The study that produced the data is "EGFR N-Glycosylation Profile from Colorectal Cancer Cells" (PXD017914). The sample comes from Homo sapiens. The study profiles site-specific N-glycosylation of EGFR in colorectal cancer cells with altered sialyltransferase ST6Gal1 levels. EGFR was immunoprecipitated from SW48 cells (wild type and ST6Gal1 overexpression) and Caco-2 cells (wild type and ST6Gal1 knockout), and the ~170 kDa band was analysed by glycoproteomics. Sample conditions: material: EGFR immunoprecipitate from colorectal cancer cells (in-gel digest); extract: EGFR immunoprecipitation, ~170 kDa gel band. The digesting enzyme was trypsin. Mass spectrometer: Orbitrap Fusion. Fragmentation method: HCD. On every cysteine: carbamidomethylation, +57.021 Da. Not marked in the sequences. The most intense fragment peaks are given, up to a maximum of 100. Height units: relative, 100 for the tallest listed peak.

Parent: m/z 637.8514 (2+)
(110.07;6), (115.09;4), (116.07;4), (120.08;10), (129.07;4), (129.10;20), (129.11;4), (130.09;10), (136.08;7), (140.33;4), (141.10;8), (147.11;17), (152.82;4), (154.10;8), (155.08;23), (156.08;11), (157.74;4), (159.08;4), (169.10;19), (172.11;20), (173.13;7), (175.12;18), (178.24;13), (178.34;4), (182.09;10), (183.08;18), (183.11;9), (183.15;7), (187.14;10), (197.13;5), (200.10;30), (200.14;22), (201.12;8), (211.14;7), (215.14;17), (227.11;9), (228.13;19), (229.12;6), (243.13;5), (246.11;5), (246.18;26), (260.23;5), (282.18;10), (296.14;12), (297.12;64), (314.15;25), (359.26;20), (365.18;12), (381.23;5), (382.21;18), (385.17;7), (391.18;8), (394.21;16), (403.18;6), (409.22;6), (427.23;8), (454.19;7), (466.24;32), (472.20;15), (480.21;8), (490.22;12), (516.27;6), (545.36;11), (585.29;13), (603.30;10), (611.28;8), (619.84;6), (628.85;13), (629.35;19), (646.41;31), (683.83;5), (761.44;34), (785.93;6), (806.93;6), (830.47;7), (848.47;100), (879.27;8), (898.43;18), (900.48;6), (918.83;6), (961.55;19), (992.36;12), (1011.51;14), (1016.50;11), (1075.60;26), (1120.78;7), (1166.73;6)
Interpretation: QANISDTSVIVK
Conf.: 99%
Mods: none; Theoretical neutral mass: 1273.6878 Da; Precursor error: +0.4 ppm; Explained intensity: 58%; Neutral mass: 1273.688 Da; Peptide ends: one end was not made by the enzyme
Peak annotations:
y8	848.47
b3-NH3	297.12
y7	761.44
y6	646.41
b2	200.10
y2	246.18
y10	1075.60
b3	314.15
internal-NI-CO	200.14
y3	359.26
a2	172.11
y1-H2O	129.10
internal-NI	228.13
precursor-H2O++ 13C	629.35
y9	961.55
b9-H2O	898.43
b2-NH3	183.08
y1	147.11
b10-H2O	1011.51
precursor-H2O++	628.85
b3-H2O	296.14
y5	545.36
b2-H2O	182.09
y1-NH3	130.09
internal-IS-H2O	183.11
internal-IS	201.12
b6-H2O	611.28
b4	427.23
internal-IS-CO	173.13
y8-H2O	830.47
b4-H2O	409.22
internal-DTSV	403.18
y7++	381.23